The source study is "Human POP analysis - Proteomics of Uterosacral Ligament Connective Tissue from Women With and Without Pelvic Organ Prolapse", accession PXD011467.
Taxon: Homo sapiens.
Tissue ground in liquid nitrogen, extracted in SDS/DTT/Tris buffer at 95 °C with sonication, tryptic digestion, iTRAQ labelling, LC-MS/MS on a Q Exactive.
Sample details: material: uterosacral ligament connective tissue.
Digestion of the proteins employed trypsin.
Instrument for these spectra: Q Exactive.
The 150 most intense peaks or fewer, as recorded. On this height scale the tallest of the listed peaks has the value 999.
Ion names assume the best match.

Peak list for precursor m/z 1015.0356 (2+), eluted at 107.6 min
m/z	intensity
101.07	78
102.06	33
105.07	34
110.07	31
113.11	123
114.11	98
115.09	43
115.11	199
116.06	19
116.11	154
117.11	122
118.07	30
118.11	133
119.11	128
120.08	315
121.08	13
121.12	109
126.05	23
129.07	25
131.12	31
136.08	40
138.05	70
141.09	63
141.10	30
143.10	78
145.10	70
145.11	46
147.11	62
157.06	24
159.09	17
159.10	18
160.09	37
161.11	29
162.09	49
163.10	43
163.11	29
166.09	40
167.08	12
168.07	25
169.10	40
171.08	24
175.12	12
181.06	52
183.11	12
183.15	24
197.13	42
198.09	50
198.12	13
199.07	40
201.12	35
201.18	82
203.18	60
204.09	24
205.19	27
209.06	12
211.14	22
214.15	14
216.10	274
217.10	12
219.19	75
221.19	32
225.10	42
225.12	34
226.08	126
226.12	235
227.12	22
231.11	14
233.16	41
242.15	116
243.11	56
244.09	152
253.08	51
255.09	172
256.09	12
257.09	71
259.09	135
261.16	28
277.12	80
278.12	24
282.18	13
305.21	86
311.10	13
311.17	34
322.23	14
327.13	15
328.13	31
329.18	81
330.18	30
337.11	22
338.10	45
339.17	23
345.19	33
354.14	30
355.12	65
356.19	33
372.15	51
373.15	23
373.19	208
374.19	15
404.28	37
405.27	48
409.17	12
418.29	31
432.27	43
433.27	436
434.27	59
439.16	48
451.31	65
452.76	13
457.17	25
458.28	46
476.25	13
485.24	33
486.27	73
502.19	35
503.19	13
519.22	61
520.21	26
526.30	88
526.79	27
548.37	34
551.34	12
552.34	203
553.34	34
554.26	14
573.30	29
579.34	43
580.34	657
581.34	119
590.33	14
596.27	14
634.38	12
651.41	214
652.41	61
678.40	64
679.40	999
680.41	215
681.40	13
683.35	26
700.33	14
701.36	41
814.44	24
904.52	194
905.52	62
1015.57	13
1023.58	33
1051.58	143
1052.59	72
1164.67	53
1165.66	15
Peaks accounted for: 101.07 -> imm. Q, 102.06 -> imm. E, 113.11 -> tag reporter, 114.11 -> tag reporter, 115.11 -> tag reporter, 116.11 -> tag reporter, 117.11 -> tag reporter, 118.11 -> tag reporter, 119.11 -> tag reporter, 121.12 -> tag reporter, 166.09 -> y1, 277.12 -> y2-18, 305.21 -> cleaved tag, 311.17 -> internal-ISQ-18, 329.18 -> internal-ISQ, 354.14 -> internal-QNE-18, 356.19 -> internal-LQN, 372.15 -> internal-QNE, 373.19 -> internal-PQF, 374.19 -> internal-PQF isotope, 405.27 -> a1, 409.17 -> y3, 433.27 -> b1, 434.27 -> b1 isotope, 476.25 -> internal-QFIS, 485.24 -> internal-LQNE, 519.22 -> y4-18, 520.21 -> y4-17, 552.34 -> a2, 553.34 -> a2 isotope, 573.30 -> internal-PQFIS, 580.34 -> b2, 581.34 -> b2 isotope, 651.41 -> a3, 652.41 -> a3 isotope, 679.40 -> b3, 680.41 -> b3 isotope, 681.40 -> b3 2nd isotope, 701.36 -> internal-PQFISQ, 904.52 -> b5, 905.52 -> b5 isotope, 1051.58 -> b6, 1052.59 -> b6 isotope, 1164.67 -> b7
ID: (itraq8)-QFVPQFISQLQNEF (99%)
Calculated monoisotopic mass: 2028.0623 Da
Matched intensity: 54%
Organism: Homo sapiens